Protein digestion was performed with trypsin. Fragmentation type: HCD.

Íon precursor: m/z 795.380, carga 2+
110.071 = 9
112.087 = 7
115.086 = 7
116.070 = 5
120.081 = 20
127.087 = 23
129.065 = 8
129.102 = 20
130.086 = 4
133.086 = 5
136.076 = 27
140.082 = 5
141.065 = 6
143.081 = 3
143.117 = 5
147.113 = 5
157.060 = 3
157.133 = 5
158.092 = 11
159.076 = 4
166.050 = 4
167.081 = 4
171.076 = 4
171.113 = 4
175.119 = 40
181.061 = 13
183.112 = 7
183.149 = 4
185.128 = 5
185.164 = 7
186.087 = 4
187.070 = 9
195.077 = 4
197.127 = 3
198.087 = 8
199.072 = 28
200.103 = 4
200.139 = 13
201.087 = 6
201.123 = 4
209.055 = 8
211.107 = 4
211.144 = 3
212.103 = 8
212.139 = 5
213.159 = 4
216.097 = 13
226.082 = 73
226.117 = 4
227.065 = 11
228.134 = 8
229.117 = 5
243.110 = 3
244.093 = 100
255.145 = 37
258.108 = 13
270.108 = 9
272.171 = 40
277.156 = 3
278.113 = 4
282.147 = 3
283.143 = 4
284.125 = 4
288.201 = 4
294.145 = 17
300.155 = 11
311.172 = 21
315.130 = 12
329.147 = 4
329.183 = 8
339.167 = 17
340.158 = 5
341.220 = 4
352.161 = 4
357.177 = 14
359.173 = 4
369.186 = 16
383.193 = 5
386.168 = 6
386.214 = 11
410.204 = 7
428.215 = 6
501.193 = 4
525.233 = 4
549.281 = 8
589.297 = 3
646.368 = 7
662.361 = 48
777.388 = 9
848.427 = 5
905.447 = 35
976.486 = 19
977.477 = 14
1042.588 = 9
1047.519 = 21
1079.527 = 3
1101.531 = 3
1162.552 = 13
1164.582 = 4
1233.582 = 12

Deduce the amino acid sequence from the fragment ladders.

Precursor record: m/z 795.380 | charge 2+ | neutral mass 1588.745 Da.

y ladder, read from the C-terminal end, beginning with water plus a proton (19.018):
y1 175.119: +156.101 = R
y2 272.171: +97.052 = P
y3 386.214: +114.043 = N
y4 549.281: +163.067 = Y
y5 662.361: +113.080 = L/I
y6 777.388: +115.027 = D
y7 848.427: +71.039 = A
y8 905.447: +57.020 = G
y9 976.486: +71.039 = A
y10 1047.519: +71.033 = A
y11 1162.552: +115.033 = D
y12 1233.582: +71.030 = A
Whole peptide (MH+) minus the last y ion: 356.17 = a gap, left open

We read the b series from the N-terminus, starting from a proton (1.007):
b2 244.093: +243.086 = a mass that would fit D + Q, or E + N, or G + W
b3 357.177: +113.084 = L/I
b4 428.215: +71.038 = A

Putting the steps together: <243.086>LADAAGADLYNPR. This is not a full sequence. L is written for L/I.

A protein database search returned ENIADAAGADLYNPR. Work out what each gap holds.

Gap 243.086 -> EN (243.086)
The whole peptide comes to 1588.748 Da, against 1588.745 measured.

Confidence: 99%
Ions assigned: 112.087 is imm(R-NH3) | 115.086 is int(AA-CO) | 129.065 is int(AG) | 136.076 is imm(Y) | 143.081 is int(AA) | 157.133 is int(IA-CO) | 158.092 is y1-NH3 | 159.076 is int(AD-CO) | 175.119 is y1 | 185.128 is int(IA) | 187.070 is int(AD) | 200.103 is int(AAG) | 200.139 is int(NI-CO) | 201.123 is int(DL-CO) | 212.103 is int(NP) | 216.097 is a2 | 226.082 is b2-H2O | 227.065 is b2-NH3 | 228.134 is int(NI) | 229.117 is int(DL) | 244.093 is b2 | 255.145 is y2-NH3 | 258.108 is int(ADA) | 272.171 is y2 | 277.156 is int(LY) | 278.113 is int(YN) | 300.155 is int(IAD) | 315.130 is int(DAAG) | 329.147 is int(ADAA) | 329.183 is a3 | 339.167 is b3-H2O | 357.177 is b3 | 369.186 is y3-NH3 | 386.214 is y3 | 410.204 is b4-H2O | 428.215 is b4 | 525.233 is b5-H2O | 549.281 is y4 | 662.361 is y5 | 777.388 is y6 | 848.427 is y7 | 905.447 is y8 | 976.486 is y9 | 1047.519 is y10 | 1162.552 is y11 | 1233.582 is y12